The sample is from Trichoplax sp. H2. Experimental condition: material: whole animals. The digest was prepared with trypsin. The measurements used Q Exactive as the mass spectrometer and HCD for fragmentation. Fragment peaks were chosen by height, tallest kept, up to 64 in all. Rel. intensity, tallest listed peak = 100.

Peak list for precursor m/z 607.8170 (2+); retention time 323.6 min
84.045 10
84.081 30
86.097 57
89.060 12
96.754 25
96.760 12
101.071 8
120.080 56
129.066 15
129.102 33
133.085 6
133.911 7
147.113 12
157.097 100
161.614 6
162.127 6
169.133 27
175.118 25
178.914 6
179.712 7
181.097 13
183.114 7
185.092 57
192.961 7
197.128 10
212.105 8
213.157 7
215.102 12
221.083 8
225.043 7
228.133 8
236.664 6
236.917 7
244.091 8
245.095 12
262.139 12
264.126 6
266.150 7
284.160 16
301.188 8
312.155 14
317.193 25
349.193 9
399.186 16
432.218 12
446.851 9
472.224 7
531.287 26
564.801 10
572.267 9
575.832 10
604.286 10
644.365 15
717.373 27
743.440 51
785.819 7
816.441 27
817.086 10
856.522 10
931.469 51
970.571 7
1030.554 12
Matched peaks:
157.097,a2
86.097,imm L/I
185.092,b2
931.469,y8
129.102,y1-H2O
84.081,imm K-NH3
717.373,y6
816.441,y7
284.160,b3
399.186,b4
312.155,internal PVD
1030.554,y9
147.113,y1
262.139,y2
84.045,imm E-H2O
604.286,y5
266.150,b3-H2O
Candidate peptides: {"SPVDVLNEVDK": "near certain"}
Monoisotopic mass: 1213.6190 Da
Intensity explained: 46%
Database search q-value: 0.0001
Protein match: Peptidase M16 N-terminal domain-containing protein (TRIADDRAFT_53663, B3RPU3)
Position in protein: 513-523
Order not shown by the fragments: S1-P2, N7-V9